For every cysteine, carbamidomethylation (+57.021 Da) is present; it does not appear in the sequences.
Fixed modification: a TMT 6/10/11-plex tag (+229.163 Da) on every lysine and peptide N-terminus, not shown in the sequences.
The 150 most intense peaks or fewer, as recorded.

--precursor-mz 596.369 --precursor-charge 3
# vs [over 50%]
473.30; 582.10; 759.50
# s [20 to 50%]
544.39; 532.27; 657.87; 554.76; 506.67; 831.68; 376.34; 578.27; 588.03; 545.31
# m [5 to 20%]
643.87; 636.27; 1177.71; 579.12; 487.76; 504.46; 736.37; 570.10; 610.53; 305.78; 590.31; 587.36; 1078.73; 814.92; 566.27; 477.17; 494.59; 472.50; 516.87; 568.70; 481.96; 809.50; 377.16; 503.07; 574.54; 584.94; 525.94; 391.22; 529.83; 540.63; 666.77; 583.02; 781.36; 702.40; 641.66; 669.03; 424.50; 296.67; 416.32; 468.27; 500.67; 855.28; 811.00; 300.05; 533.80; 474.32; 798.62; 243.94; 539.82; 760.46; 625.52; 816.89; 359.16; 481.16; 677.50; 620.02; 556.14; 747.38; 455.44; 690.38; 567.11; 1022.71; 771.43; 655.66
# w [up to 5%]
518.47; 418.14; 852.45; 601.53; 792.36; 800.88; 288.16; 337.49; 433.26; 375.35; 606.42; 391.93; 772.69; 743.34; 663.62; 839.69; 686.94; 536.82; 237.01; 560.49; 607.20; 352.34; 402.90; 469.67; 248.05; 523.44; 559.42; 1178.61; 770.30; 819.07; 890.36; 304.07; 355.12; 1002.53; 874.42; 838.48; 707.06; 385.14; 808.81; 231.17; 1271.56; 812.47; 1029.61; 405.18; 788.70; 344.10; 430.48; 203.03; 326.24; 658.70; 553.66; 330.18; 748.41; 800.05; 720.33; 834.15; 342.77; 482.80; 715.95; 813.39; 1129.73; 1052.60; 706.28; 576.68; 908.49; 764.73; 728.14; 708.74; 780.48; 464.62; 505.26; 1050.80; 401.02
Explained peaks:
376.34	y1 +K
1177.71	y6
736.37	y8^2 +RH
305.78	b3^2 +SRH
473.30	y2 or b2
532.27	b5-H2O^2 or b5-NH3^2
657.87	y7^2 or b7^2
1178.61	y6 isotope
ID: SRHKLM[+15.9949]SPK [high, 95%]
Chemical formula: C70[13C]12H142N19[15N]3O19S | Calculated mass: 1786.0856 Da | Matched intensity: 18% | Bond coverage: 3 of 8 | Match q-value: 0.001 | From protein: Protein hinderin (KIAA1328, Q86T90) | Protein's organism: Homo sapiens | Neutral mass: 1786.085 Da | Residues the ladder does not order: R2-H3, K4-P8

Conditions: Sample from Homo sapiens. enzyme=trypsin. The instrument in this experiment was Orbitrap Fusion Lumos; ions were fragmented by CID. MS2 resolution: low (0.5 m/z tolerance).